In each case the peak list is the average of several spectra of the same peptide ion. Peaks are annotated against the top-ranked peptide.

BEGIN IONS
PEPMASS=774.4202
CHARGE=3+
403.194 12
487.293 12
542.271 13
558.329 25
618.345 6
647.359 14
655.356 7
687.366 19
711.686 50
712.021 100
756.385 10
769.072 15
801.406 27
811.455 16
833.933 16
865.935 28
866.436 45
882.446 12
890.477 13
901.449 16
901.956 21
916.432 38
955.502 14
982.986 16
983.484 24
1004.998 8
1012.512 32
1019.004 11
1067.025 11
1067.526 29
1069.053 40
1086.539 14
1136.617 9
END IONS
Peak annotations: 487.29 (y4); 542.27 (b5); 558.33 (y5); 618.35 (b11++); 655.36 (b6); 687.37 (y6); 801.41 (y7); 811.46 (b7); 833.93 (y15++); 882.45 (b16++); 890.48 (y16++); 916.43 (y8); 1012.51 (y18++); 1069.05 (y19++); 1086.54 (y10); 1136.62 (b10)
Leading candidate: ALLDEIRPLDVGLDNEAQIAR
How sure: 99%
Formula: C100H169N29O34
Calculated monoisotopic mass: 2320.2387 Da

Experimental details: The sample was obtained from Zea mays. Fragmentation | CID.